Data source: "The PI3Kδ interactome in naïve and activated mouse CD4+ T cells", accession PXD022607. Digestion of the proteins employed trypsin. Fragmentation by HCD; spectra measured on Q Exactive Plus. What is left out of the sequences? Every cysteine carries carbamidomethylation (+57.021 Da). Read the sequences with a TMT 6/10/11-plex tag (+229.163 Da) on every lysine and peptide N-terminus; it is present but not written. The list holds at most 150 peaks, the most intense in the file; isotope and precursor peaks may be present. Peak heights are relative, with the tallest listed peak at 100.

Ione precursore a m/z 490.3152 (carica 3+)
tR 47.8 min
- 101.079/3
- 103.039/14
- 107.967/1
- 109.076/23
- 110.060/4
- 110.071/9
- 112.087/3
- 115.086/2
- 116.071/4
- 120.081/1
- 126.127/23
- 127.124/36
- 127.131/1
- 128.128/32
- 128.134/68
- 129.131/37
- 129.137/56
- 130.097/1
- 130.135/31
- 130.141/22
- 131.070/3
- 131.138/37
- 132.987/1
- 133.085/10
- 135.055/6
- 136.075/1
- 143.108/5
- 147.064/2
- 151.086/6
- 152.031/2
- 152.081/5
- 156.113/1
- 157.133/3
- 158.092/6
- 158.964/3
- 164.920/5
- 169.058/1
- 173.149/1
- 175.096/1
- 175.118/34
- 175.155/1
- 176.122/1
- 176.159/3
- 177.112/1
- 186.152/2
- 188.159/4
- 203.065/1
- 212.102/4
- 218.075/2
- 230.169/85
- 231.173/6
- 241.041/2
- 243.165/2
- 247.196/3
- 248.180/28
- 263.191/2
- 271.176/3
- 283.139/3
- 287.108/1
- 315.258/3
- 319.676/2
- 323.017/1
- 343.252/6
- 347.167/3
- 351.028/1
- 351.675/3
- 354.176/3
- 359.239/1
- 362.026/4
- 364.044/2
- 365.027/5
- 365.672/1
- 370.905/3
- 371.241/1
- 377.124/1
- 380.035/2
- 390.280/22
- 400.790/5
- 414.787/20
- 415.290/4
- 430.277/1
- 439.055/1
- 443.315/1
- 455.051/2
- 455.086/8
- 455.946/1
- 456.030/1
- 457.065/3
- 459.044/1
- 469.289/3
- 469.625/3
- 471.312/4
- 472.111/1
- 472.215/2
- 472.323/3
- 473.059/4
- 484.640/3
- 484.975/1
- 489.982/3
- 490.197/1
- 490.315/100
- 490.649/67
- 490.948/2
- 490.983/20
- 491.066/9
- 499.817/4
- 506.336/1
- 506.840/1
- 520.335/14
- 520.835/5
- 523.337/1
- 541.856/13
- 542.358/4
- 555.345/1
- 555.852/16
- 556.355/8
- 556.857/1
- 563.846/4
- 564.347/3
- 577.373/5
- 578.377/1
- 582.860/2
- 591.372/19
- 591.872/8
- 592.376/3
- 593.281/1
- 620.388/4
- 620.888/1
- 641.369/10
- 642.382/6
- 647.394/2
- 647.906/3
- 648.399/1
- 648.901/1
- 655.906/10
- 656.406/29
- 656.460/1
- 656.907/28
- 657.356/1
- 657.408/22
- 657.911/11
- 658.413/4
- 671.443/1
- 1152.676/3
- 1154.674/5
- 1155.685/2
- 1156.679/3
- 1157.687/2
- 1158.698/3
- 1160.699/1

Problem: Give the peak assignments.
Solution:
| m/z | ion |
|---|---|
| 175.12 | y1 |
| 359.24 | y3 |
| 430.28 | y4 |
| 641.37 | y6 |
| 499.82 | y7²⁺ |
| 563.85 | y8²⁺ |
| 343.25 | b1 |
| 471.31 | b2 |
| 414.79 | b3²⁺ |
| 520.34 | b5²⁺ |
| 555.85 | b6²⁺ |
| 591.37 | b7²⁺ |
| 158.09 | y1-NH3 |
| 271.18 | y2-NH3 |
| 582.86 | b7-NH3²⁺ |
| 315.26 | a1 |
| 443.32 | a2 |
| 484.64 | precursor-NH3³⁺ |
| 490.32 | precursor³⁺ |
| 283.14 | int. PNA |
| 354.18 | int. PNAA |
| 112.09 | R-NH3 immonium |
| 230.17 | whole tag |
| 126.13 | tag reporter |
| 127.12 | tag reporter |
| 127.13 | tag reporter |
| 128.13 | tag reporter |
| 128.13 | tag reporter |
| 129.13 | tag reporter |
| 129.14 | tag reporter |
| 130.14 | tag reporter |
| 130.14 | tag reporter |
| 131.14 | tag reporter |
| 176.12 | y1 M+1 |
| 231.17 | whole tag M+1 |
| 415.29 | b3²⁺ M+1 |
| 484.98 | precursor-NH3³⁺ M+1 |
| 490.65 | precursor³⁺ M+1 |
| 490.98 | precursor³⁺ M+2 |
| 520.84 | b5²⁺ M+1 |
| 556.36 | b6²⁺ M+1 |
| 556.86 | b6²⁺ M+2 |
| 564.35 | y8²⁺ M+1 |
| 591.87 | b7²⁺ M+1 |
| 592.38 | b7²⁺ M+2 |

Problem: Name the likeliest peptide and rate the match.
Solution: LQKPNAAIR (0.99)

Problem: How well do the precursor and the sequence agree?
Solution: By calculation the m/z is 490.3170, which means an error of -3.6 ppm.

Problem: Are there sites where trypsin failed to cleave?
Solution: Zero.

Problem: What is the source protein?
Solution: Hsc70-interacting protein (St13, Q99L47), residues 160 to 168.

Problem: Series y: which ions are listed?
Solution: y1, y3, y4, y6, y7 and y8.